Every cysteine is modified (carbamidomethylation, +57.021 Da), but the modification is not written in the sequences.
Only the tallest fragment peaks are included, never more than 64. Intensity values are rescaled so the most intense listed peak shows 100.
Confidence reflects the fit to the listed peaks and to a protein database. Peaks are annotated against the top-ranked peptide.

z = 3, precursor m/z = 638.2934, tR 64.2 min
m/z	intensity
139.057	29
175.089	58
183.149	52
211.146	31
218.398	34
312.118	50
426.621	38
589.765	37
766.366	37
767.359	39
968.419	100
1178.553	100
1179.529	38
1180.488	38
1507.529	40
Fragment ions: {"y6": 766.366, "y8 +SD": 968.419, "y10 +PI": 1178.553, "a2": 175.089, "PI-CO internal": 183.149, "PI internal": 211.146}
Best candidate: AMQEAGFPISDHYSGFR (tentative)
Measured neutral mass: 1911.858 Da

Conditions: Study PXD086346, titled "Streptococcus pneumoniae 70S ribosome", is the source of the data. The sample analysed here came from Streptococcus pneumoniae TIGR4. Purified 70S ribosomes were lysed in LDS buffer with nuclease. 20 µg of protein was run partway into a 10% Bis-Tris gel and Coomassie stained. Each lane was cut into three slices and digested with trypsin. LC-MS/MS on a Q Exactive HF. The sample: strain: TIGR4; material: purified 70S ribosome; genotype: wild type; extract: in-gel trypsin digest, three gel slices. The peptides come from proteins digested with trypsin. The measurements were made on Q Exactive HF.